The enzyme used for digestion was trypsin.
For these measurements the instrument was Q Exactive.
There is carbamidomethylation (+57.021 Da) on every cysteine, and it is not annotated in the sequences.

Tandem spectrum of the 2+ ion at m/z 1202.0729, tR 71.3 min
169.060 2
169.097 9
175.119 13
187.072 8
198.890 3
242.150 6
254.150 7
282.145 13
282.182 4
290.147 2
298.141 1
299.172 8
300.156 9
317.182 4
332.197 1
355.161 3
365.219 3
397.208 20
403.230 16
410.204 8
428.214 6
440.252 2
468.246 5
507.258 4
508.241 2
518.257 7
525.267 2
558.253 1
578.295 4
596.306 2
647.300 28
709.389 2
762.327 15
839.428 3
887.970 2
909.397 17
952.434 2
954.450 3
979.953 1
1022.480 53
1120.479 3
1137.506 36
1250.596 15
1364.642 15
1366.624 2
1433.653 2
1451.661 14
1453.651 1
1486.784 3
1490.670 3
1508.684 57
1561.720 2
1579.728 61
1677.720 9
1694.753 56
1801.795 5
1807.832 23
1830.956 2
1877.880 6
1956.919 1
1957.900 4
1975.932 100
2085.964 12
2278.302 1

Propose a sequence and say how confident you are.
EGLQPALDAGSNIDLFDEDIDR
How sure: secure, 99%

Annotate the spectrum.
y18 at 1975.932 | y14 at 1579.728 | y13 at 1508.684 | y15 at 1694.753 | y8 at 1022.480 | y9 at 1137.506 | y5 at 647.300 | y16 at 1807.832 | int(PALD) at 397.208 | y7 at 909.397 | y3 at 403.230 | y6 at 762.327 | y11 at 1364.642 | y10 at 1250.596 | y12 at 1451.661 | y1 at 175.119 | b3-H2O at 282.145 | y19-H2O at 2085.964 | y15-NH3 at 1677.720 | int(PA) at 169.097 | b3 at 300.156 | int(GLQ) at 299.172 | b2 at 187.072 | b4-H2O at 410.204 | y4 at 518.257 | b4 at 428.214 | int(LQ) at 242.150 | int(PALDA) at 468.246 | b5-H2O at 507.258 | b6-H2O at 578.295 | int(PAL) at 282.182 | y18-H2O at 1957.900 | y13-H2O at 1490.670 | y9-NH3 at 1120.479 | b7 at 709.389 | b5 at 525.267 | y14-H2O at 1561.720 | y2 at 290.147 | y12-H2O at 1433.653 | b5-NH3 at 508.241 | b2-H2O at 169.060 | b6 at 596.306 | y18-NH3(2+) at 979.953

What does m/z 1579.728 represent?
m/z 1579.728 corresponds to y14, i.e. the last 14 residues (AGSNIDLFDEDIDR), charge 1+.

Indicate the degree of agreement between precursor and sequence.
The calculated m/z comes out at 1202.0692, for an error of +3.1 ppm.

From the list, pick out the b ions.
b2, b3, b4, b5, b6 and b7.